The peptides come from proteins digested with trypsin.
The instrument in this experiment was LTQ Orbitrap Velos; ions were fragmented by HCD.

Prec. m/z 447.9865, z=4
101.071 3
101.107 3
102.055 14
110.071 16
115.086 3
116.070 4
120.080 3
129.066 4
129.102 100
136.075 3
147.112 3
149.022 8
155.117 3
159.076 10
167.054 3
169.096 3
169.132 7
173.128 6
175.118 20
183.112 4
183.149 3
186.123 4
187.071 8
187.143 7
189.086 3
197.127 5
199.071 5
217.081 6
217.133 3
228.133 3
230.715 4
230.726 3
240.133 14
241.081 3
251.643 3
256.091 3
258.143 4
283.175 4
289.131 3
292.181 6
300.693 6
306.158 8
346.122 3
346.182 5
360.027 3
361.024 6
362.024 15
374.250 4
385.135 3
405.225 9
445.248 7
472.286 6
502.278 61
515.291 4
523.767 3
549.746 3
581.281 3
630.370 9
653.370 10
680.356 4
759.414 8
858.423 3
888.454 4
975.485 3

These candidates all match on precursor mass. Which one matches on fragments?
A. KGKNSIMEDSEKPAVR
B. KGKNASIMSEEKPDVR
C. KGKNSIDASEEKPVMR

C, peptide KGKNSIDASEEKPVMR. The counts of b and y ions that match are 7 for A, 3 for B and 13 for C.

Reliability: 0.99
Fragment ions: 101.107 = a1, 102.055 = immonium E, 169.096 = b2-NH3, 175.118 = y1, 186.123 = b2, 251.643 = y4++, 289.131 = y2-NH3, 306.158 = y2, 346.122 = internal SEE, 405.225 = y3, 502.278 = y4, 515.291 = b5, 523.767 = y9++, 581.281 = y10++, 630.370 = y5, 759.414 = y6, 888.454 = y7, 975.485 = y8